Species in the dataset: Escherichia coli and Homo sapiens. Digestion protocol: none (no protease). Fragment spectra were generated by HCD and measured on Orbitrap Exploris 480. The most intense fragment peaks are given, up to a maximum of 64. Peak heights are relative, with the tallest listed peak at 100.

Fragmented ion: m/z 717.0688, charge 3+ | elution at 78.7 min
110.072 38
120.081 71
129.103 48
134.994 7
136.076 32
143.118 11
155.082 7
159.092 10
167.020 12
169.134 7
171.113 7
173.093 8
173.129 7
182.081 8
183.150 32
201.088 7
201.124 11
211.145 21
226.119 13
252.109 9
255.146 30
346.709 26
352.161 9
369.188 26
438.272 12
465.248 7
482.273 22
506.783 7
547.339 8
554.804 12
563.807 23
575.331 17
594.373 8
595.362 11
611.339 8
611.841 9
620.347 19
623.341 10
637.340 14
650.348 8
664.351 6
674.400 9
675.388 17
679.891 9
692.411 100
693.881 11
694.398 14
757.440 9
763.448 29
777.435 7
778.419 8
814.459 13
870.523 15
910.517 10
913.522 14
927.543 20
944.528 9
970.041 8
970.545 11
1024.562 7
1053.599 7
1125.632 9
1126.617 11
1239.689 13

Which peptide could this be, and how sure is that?
LPQVRLYGPTNFAPIINHV
Certainty: near certain

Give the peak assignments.
y6 (692.411); imm F (120.081); imm H (110.072); a2 (183.150); imm Y (136.076); y2 (255.146); y7 (763.448); y3 (369.188); y6(2+) (346.709); y4 (482.273); b2 (211.145); b8 (927.543); b11(2+) (620.347); y6-NH3 (675.388); internal PIINH (575.331); b7 (870.523); internal PQ (226.119); b11 (1239.689); b4 (438.272); y5 (595.362); y17(2+) iso1 (970.545); b12(2+) (693.881); y8 (910.517); internal NH (252.109); internal PQVRLY (757.440); y3-NH3 (352.161); b11-H2O(2+) iso1 (611.841); y14(2+) (778.419); b5 (594.373); b11-H2O(2+) (611.339); y17(2+) (970.041); y9 (1024.562); y4-NH3 (465.248); internal GP (155.082)

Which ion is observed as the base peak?
The ion observed at m/z 692.411 is y6. It represents the last 6 residues (PIINHV), charge 1+.

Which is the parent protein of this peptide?
Copine-1 (CPNE1, Q99829, Homo sapiens), residues 380 to 398.